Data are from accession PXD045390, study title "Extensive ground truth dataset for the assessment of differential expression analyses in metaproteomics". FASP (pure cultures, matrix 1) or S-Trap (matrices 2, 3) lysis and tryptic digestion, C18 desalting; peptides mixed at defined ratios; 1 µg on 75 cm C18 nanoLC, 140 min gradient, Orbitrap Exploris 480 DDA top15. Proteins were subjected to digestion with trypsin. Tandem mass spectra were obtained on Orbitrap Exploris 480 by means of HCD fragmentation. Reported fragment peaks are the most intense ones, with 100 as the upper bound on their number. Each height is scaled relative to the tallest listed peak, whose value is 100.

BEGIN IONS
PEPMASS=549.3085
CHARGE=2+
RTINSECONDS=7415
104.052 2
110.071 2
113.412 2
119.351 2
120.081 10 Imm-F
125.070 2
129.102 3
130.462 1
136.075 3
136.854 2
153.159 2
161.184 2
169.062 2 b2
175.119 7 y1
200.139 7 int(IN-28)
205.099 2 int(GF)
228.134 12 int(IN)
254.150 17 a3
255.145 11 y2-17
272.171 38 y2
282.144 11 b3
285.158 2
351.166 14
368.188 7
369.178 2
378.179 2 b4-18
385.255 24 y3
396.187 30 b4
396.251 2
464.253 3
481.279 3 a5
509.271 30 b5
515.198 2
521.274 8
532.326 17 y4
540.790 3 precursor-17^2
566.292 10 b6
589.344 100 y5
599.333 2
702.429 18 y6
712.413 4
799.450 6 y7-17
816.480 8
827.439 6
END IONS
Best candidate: [-17.0265]-QGINLGFLPR (firm)
Modified residues: cyclisation to pyroglutamate on the N-terminus
Formula: C51H80N14O13
Calculated monoisotopic mass: 1096.6029 Da
Backbone bonds with an ion: 8 of 9
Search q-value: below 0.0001
Observed mass: 1096.602 Da